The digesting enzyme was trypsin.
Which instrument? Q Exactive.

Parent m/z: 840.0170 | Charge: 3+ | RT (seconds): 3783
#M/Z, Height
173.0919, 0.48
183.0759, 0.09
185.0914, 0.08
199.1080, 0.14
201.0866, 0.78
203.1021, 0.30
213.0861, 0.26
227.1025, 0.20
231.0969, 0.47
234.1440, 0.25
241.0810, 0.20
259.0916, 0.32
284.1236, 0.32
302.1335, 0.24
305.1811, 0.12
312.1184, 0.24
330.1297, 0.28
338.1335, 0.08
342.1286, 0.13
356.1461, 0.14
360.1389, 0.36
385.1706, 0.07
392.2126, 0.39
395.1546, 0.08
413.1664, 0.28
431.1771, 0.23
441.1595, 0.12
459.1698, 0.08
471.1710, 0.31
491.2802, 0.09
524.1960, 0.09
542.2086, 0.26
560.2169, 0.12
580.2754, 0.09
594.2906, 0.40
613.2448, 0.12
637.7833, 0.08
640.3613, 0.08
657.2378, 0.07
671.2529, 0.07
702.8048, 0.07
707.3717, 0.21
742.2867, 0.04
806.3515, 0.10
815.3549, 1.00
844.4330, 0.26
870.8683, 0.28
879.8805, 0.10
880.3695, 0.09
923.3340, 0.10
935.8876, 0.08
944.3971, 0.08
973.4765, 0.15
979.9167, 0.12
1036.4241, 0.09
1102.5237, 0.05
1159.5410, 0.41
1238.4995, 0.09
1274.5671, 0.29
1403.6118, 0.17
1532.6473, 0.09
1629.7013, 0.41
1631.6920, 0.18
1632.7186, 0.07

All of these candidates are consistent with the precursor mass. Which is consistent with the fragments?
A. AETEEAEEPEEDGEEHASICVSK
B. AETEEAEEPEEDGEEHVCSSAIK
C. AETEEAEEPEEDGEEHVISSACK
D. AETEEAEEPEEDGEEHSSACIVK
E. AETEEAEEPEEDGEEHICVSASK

E, that is, AETEEAEEPEEDGEEHICVSASK. In terms of matched b and y ions, the counts are 20 for A, 19 for B, 19 for C, 19 for D and 24 for E.

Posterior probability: 0.99
Fragment matches:
  815.3549 y15^2
  201.0866 b2
  173.0919 a2
  231.0969 ET internal
  1159.5410 y11
  1629.7013 y15
  594.2906 y6
  392.2126 y4
  360.1389 ETE internal
  284.1236 b3-H2O
  259.0916 EE internal
  471.1710 PEED internal
  203.1021 ET-CO internal
  1274.5671 y12
  330.1297 EEA internal
  870.8683 y16-H2O^2
  413.1664 b4-H2O
  213.0861 ET-H2O internal
  542.2086 b5-H2O
  844.4330 y8
  234.1440 y2
  312.1184 EEA-H2O internal
  302.1335 b3
  431.1771 b4
  707.3717 y7
  241.0810 EE-H2O internal
  227.1025 EP internal
  1403.6118 y13
  973.4765 y9
  356.1461 EEP internal
  199.1080 EP-CO internal
  342.1286 ETE-H2O internal
  560.2169 b5
  979.9167 y18^2
  305.1811 y3
  613.2448 b6-H2O
  879.8805 y16^2
  806.3515 y15-H2O^2
  183.0759 b2-H2O
  1532.6473 y14
  580.2754 y11^2
  491.2802 y5
  459.1698 EEAE internal
  338.1335 EEP-H2O internal
  637.7833 y12^2
  935.8876 y17-NH3^2
  944.3971 y17^2
  657.2378 PEEDGE internal
  1102.5237 y10
  742.2867 b7-H2O